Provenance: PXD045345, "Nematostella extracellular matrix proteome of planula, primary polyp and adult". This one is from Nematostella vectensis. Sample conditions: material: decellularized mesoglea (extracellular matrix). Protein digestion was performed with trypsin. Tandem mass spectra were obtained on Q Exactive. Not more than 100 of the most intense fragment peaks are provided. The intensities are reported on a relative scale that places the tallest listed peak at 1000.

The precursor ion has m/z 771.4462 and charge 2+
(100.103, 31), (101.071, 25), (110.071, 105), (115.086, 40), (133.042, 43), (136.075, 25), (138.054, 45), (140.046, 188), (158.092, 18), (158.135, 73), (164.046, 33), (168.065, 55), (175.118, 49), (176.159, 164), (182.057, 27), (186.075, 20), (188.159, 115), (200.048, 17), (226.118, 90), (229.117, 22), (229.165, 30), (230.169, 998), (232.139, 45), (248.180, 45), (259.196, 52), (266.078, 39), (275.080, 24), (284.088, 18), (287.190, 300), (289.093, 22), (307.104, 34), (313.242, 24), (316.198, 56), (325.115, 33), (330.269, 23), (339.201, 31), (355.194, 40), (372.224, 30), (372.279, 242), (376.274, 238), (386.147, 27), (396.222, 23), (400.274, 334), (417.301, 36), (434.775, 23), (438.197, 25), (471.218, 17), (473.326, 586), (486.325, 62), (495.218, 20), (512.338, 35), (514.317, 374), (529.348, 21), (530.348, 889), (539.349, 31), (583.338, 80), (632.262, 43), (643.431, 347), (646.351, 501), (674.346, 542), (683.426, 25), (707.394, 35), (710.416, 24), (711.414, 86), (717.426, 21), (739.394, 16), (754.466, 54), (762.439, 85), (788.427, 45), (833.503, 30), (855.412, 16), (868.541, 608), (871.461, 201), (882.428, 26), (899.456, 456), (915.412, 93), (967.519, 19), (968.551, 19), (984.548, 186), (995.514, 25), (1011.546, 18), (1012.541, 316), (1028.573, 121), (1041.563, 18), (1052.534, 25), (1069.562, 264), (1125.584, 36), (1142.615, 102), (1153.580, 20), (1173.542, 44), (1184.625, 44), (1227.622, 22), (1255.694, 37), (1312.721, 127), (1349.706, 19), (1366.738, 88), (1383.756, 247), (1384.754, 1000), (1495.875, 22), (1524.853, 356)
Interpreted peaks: 376.27 y1 +K[+229.1629], 473.33 y2 +P, 530.35 y3 +G, 643.43 y4 +L, 868.54 y6 +PQ, 434.78 y6^2, 1028.57 y7 +C[+57.0215], 1142.62 y8 +N, 1255.69 y9 +L, 287.19 b1 +[+229.1629]-G, 400.27 b2 +L, 514.32 b3 +N, 674.35 b4 +C[+57.0215], 899.46 b6 +PQ, 1012.54 b7 +L, 1069.56 b8 +G, 512.34 y3-H2O, 754.47 y5-NH3, 1011.55 y7-NH3, 1125.58 y8-NH3, 882.43 b6-NH3, 995.51 b7-NH3, 1052.53 b8-NH3, 259.20 a1, 372.28 a2, 486.33 a3, 646.35 a4, 871.46 a6, 984.55 a7, 1041.56 a8, 762.44 prec-H2O^2, 226.12 int. PQ, 275.08 int. NC[+57.0215], 339.20 int. PQL, 386.15 int. C[+57.0215]PQ, 396.22 int. PQLG, 101.07 Q immonium, 133.04 C(cam) immonium, 230.17 tag ion
Proposed sequence: [+229.1629]-GLNC[+57.0215]PQLGPK[+229.1629], probability 99%
Mods: a TMT 6/10/11-plex tag on the N-terminus, carbamidomethylation on C4 and a TMT 6/10/11-plex tag on K10
Monoisotopic mass: 1540.8801 Da
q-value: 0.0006
Organism: Nematostella vectensis
Measured neutral mass: 1540.878 Da
Stretches of unproven order: P5-Q6